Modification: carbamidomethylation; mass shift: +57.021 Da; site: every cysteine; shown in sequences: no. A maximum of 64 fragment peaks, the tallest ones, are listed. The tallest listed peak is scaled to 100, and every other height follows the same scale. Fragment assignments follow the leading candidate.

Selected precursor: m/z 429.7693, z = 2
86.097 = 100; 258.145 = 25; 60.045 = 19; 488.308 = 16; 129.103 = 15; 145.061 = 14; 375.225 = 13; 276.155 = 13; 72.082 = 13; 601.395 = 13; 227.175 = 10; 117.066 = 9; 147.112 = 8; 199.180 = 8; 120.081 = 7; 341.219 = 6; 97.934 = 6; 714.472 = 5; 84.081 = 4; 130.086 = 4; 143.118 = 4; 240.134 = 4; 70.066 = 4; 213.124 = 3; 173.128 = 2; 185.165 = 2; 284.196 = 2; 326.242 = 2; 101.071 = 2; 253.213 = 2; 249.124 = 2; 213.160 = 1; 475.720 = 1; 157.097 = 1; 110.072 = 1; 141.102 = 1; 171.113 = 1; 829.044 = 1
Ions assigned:
ion	m/z
y1	147.112
y2	276.155
y3	375.225
y4	488.308
y5	601.395
y6	714.472
b2	145.061
b3	258.145
y1-H2O	129.103
y1-NH3	130.086
b3-H2O	240.134
a1	60.045
a2	117.066
GL-CO internal	143.118
GL internal	171.113
LV-CO internal	185.165
LL-CO internal	199.180
LV internal	213.160
LL internal	227.175
GLL internal	284.196
LLV internal	326.242
imm(V)	72.082
imm(K-NH3)	84.081
imm(L/I)	86.097
Putative peptide: SGLLLVEK (0.99)
PTMs: none | Formula: C39H71N9O12 | Protein: Caprin-1 dimerization domain-containing protein (NEMVEDRAFT_v1g245801, A7SK30) | Organism: Nematostella vectensis | Residues the ladder does not order: S1-G2

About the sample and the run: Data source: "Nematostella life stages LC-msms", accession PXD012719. The sample originates from Nematostella vectensis. Digestion of the proteins employed trypsin. Peptides were fragmented with HCD and the spectra were recorded on Q Exactive.